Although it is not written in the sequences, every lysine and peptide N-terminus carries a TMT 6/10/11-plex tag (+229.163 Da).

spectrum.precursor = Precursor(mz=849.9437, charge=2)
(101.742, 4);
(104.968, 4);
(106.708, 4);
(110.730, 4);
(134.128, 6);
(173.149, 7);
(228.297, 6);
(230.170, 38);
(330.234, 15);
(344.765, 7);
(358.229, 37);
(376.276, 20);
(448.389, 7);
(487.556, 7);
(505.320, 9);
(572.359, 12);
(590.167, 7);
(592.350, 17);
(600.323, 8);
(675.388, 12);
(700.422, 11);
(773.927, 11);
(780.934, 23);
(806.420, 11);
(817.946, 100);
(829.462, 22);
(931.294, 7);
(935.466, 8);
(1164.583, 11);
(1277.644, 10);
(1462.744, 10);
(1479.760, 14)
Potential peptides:
1. QLTQEM[Oxidation]MSEK - about even
2. QLTQEMM[Oxidation]SEK - about even
The fragments leave the site open.
Assignments for the leading candidate: y1 at 376.276, y2 at 505.320, y3 at 592.350, b1 at 358.229, b3 at 572.359, b4 at 700.422, b5 at 829.462, y6-CH4SO at 935.466, y8-CH4SO at 1164.583, a1 at 330.234, precursor-CH4SO^2 at 817.946, cleaved tag at 230.170

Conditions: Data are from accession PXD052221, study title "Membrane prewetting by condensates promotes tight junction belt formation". This one is from Canis lupus familiaris. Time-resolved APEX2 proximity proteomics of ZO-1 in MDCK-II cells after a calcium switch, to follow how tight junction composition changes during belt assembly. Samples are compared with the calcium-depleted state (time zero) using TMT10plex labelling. The sample: strain: MDCK-II. Protein cleavage by trypsin. Measurements were performed with Orbitrap Fusion Lumos as the instrument.